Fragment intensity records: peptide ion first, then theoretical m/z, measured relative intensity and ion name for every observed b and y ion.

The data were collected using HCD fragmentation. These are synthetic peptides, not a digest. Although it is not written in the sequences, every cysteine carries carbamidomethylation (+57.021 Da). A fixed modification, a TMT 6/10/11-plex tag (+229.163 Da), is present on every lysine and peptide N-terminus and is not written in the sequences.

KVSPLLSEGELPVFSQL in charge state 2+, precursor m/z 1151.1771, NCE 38
peak_mz=749.9477 | height=999 | ann=b10++ / peak_mz=685.4264 | height=330 | ann=b9++ / peak_mz=806.4897 | height=260 | ann=b11++ / peak_mz=587.4281 | height=210 | ann=b1
peak_mz=656.9156 | height=190 | ann=b8++ / peak_mz=773.5286 | height=190 | ann=b3 / peak_mz=686.4965 | height=160 | ann=b2 / peak_mz=1498.8881 | height=150 | ann=b10
peak_mz=983.6653 | height=120 | ann=b5 / peak_mz=1096.7494 | height=120 | ann=b6 / peak_mz=690.3821 | height=100 | ann=y6 / peak_mz=260.1605 | height=50 | ann=y2
peak_mz=1312.8241 | height=50 | ann=b8 / peak_mz=1611.9722 | height=50 | ann=b11 / peak_mz=1183.7815 | height=40 | ann=b7 / peak_mz=347.1925 | height=30 | ann=y3
peak_mz=494.2609 | height=30 | ann=y4 / peak_mz=855.0161 | height=30 | ann=b12++ / peak_mz=1369.8456 | height=30 | ann=b9 / peak_mz=132.1019 | height=10 | ann=y1
peak_mz=803.4662 | height=10 | ann=y7 / peak_mz=904.5503 | height=10 | ann=b13++

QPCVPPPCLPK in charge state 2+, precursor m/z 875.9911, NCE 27
peak_mz=714.3806 | height=999 | ann=b4 / peak_mz=1037.6016 | height=969 | ann=y7 / peak_mz=358.2288 | height=839 | ann=b1 / peak_mz=473.3285 | height=400 | ann=y2
peak_mz=519.3044 | height=290 | ann=y7++ / peak_mz=1393.7533 | height=290 | ann=y10 / peak_mz=940.5488 | height=170 | ann=y6 / peak_mz=697.3803 | height=150 | ann=y10++
peak_mz=615.3122 | height=130 | ann=b3 / peak_mz=843.4960 | height=130 | ann=y5 / peak_mz=1278.6536 | height=90 | ann=b9 / peak_mz=811.4333 | height=60 | ann=b5
peak_mz=376.2757 | height=40 | ann=y1 / peak_mz=586.4125 | height=40 | ann=y3 / peak_mz=470.7780 | height=30 | ann=y6++ / peak_mz=1136.6699 | height=30 | ann=y8
peak_mz=568.8386 | height=20 | ann=y8++ / peak_mz=746.4432 | height=20 | ann=y4 / peak_mz=1165.5696 | height=20 | ann=b8 / peak_mz=455.2816 | height=10 | ann=b2

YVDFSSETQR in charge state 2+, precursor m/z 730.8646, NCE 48
peak_mz=607.3289 | height=999 | ann=b3 / peak_mz=175.1190 | height=989 | ann=y1 / peak_mz=393.2336 | height=749 | ann=b1 / peak_mz=404.2252 | height=270 | ann=y3
peak_mz=492.3019 | height=240 | ann=b2 / peak_mz=854.4003 | height=200 | ann=y7 / peak_mz=303.1775 | height=180 | ann=y2 / peak_mz=754.3973 | height=150 | ann=b4
peak_mz=841.4293 | height=100 | ann=b5 / peak_mz=620.2998 | height=60 | ann=y5 / peak_mz=707.3318 | height=40 | ann=y6 / peak_mz=533.2678 | height=30 | ann=y4
peak_mz=928.4614 | height=30 | ann=b6 / peak_mz=969.4272 | height=30 | ann=y8 / peak_mz=1057.5039 | height=20 | ann=b7 / peak_mz=1068.4956 | height=20 | ann=y9
peak_mz=1286.6102 | height=10 | ann=b9

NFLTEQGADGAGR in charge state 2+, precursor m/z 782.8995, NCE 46
peak_mz=360.1990 | height=999 | ann=y4 / peak_mz=344.2131 | height=699 | ann=b1 / peak_mz=491.2816 | height=460 | ann=b2 / peak_mz=175.1190 | height=340 | ann=y1
peak_mz=604.3656 | height=250 | ann=b3 / peak_mz=705.4133 | height=120 | ann=b4 / peak_mz=834.4559 | height=70 | ann=b5 / peak_mz=232.1404 | height=60 | ann=y2
peak_mz=603.2845 | height=50 | ann=y7 / peak_mz=303.1775 | height=40 | ann=y3 / peak_mz=475.2259 | height=40 | ann=y5 / peak_mz=731.3431 | height=40 | ann=y8
peak_mz=546.2631 | height=20 | ann=y6 / peak_mz=860.3857 | height=20 | ann=y9 / peak_mz=961.4333 | height=20 | ann=y10 / peak_mz=962.5145 | height=20 | ann=b6
peak_mz=1074.5175 | height=20 | ann=y11 / peak_mz=1019.5359 | height=10 | ann=b7

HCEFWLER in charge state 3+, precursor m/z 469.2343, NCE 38
peak_mz=367.2291 | height=999 | ann=b1 / peak_mz=417.2456 | height=619 | ann=y3 / peak_mz=603.3250 | height=619 | ann=y4 / peak_mz=175.1190 | height=599 | ann=y1
peak_mz=656.3024 | height=420 | ann=b3 / peak_mz=750.3933 | height=320 | ann=y5 / peak_mz=264.1335 | height=270 | ann=b2++ / peak_mz=328.6548 | height=250 | ann=b3++
peak_mz=527.2598 | height=230 | ann=b2 / peak_mz=184.1182 | height=220 | ann=b1++ / peak_mz=304.1616 | height=220 | ann=y2 / peak_mz=803.3708 | height=80 | ann=b4
peak_mz=879.4359 | height=70 | ann=y6 / peak_mz=402.1890 | height=50 | ann=b4++

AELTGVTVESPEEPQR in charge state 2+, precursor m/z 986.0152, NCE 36
peak_mz=430.2499 | height=999 | ann=b2 / peak_mz=400.2303 | height=969 | ann=y3 / peak_mz=301.2073 | height=430 | ann=b1 / peak_mz=543.3340 | height=390 | ann=b3
peak_mz=175.1190 | height=320 | ann=y1 / peak_mz=529.2729 | height=320 | ann=y4 / peak_mz=842.4003 | height=290 | ann=y7 / peak_mz=701.4031 | height=280 | ann=b5
peak_mz=800.4716 | height=240 | ann=b6 / peak_mz=644.3817 | height=230 | ann=b4 / peak_mz=901.5192 | height=150 | ann=b7 / peak_mz=755.3682 | height=130 | ann=y6
peak_mz=1129.6302 | height=100 | ann=b9 / peak_mz=1171.5590 | height=80 | ann=y10 / peak_mz=971.4429 | height=70 | ann=y8 / peak_mz=1000.5876 | height=60 | ann=b8
peak_mz=1327.6488 | height=50 | ann=y12 / peak_mz=1070.5112 | height=40 | ann=y9 / peak_mz=1216.6622 | height=40 | ann=b10 / peak_mz=303.1775 | height=30 | ann=y2
peak_mz=1428.6965 | height=30 | ann=y13 / peak_mz=1270.6273 | height=20 | ann=y11 / peak_mz=658.3155 | height=10 | ann=y5

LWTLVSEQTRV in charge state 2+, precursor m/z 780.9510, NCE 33
peak_mz=343.2543 | height=999 | ann=b1 / peak_mz=1218.6477 | height=799 | ann=y10 / peak_mz=722.4115 | height=599 | ann=b10++ / peak_mz=842.5338 | height=466 | ann=b5
peak_mz=529.3336 | height=400 | ann=b2 / peak_mz=743.4653 | height=400 | ann=b4 / peak_mz=1032.5684 | height=400 | ann=y9 / peak_mz=630.3813 | height=333 | ann=b3
peak_mz=719.3682 | height=333 | ann=y6 / peak_mz=503.2936 | height=266 | ann=y4 / peak_mz=818.4366 | height=266 | ann=y7 / peak_mz=931.5208 | height=200 | ann=y8
peak_mz=929.5658 | height=133 | ann=b6 / peak_mz=1058.6084 | height=133 | ann=b7 / peak_mz=1186.6670 | height=67 | ann=b8

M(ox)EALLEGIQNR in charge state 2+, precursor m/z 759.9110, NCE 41
peak_mz=587.3260 | height=999 | ann=y5 / peak_mz=175.1190 | height=789 | ann=y1 / peak_mz=1013.5738 | height=480 | ann=y9 / peak_mz=1142.6165 | height=310 | ann=y10
peak_mz=829.4526 | height=220 | ann=y7 / peak_mz=716.3686 | height=190 | ann=y6 / peak_mz=942.5367 | height=190 | ann=y8 / peak_mz=690.3694 | height=180 | ann=b4
peak_mz=289.1619 | height=140 | ann=y2 / peak_mz=417.2205 | height=130 | ann=y3 / peak_mz=577.2853 | height=130 | ann=b3 / peak_mz=506.2482 | height=80 | ann=b2
peak_mz=803.4534 | height=60 | ann=b5 / peak_mz=989.5175 | height=60 | ann=b7 / peak_mz=377.2056 | height=50 | ann=b1 / peak_mz=530.3045 | height=40 | ann=y4
peak_mz=932.4960 | height=30 | ann=b6

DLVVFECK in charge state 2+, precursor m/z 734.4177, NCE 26
peak_mz=557.3496 | height=999 | ann=b3 / peak_mz=911.4858 | height=909 | ann=y5 / peak_mz=812.4174 | height=899 | ann=y4 / peak_mz=656.4180 | height=699 | ann=b4
peak_mz=458.2812 | height=509 | ann=b2 / peak_mz=345.1971 | height=480 | ann=b1 / peak_mz=536.3064 | height=450 | ann=y2 / peak_mz=1010.5542 | height=430 | ann=y6
peak_mz=932.5291 | height=390 | ann=b6 / peak_mz=665.3490 | height=380 | ann=y3 / peak_mz=1123.6383 | height=290 | ann=y7 / peak_mz=803.4865 | height=230 | ann=b5
peak_mz=376.2757 | height=200 | ann=y1 / peak_mz=1092.5597 | height=70 | ann=b7